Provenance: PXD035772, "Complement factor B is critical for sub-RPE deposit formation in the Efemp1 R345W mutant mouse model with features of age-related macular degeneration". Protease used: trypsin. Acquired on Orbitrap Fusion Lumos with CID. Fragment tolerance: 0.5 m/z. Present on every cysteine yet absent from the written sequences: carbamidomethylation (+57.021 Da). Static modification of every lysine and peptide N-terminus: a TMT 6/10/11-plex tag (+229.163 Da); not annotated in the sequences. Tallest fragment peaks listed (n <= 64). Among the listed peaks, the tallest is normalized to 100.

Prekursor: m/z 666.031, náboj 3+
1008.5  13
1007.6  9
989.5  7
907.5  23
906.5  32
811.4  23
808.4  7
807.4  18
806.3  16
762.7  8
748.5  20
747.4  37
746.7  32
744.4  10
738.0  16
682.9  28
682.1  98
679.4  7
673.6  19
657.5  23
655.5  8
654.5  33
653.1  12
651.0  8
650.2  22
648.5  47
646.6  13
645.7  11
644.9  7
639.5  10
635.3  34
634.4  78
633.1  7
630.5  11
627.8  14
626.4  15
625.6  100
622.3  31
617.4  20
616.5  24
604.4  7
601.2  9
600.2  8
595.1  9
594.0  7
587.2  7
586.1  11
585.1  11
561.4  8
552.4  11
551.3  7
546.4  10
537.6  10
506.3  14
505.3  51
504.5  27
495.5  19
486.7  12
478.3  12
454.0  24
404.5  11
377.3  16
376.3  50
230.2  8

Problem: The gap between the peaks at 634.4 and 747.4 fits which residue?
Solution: That is a gap of 113.0, so it matches leucine or isoleucine (L/I) (residue mass 113.1).

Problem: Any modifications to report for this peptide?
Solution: No, there is none to report.

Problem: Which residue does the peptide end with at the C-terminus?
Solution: Lysine, i.e. K.

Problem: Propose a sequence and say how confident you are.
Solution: SSFQQVTNQLEEK
Confidence in the match: 99%

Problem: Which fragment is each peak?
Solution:
y1: 376.3
y2: 505.3
y3: 634.4
y4: 747.4
b3: 551.3
b4: 679.4
b5: 807.4
b6: 906.5
b6(2+): 454.0
b7: 1007.6
b7(2+): 504.5
b8(2+): 561.4
b9(2+): 625.6
b10(2+): 682.1
b11(2+): 746.7
b12(2+): 811.4
b8-18(2+): 552.4
y6(2+) or b7-18(2+): 495.5
y1 13C: 377.3
y2 13C: 506.3
y3 13C: 635.3
y4 13C: 748.5
b5 13C: 808.4
b6 13C: 907.5

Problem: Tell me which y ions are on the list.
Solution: y1, y2, y3 and y4.

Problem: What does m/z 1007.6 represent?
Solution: m/z 1007.6: b7, the first 7 residues (SSFQQVT), charge 1+.

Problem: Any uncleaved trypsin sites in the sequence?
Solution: No missed cleavages.

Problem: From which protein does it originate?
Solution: Golgin subfamily A member 4 (Golga4, Q91VW5), residues 1305 to 1317.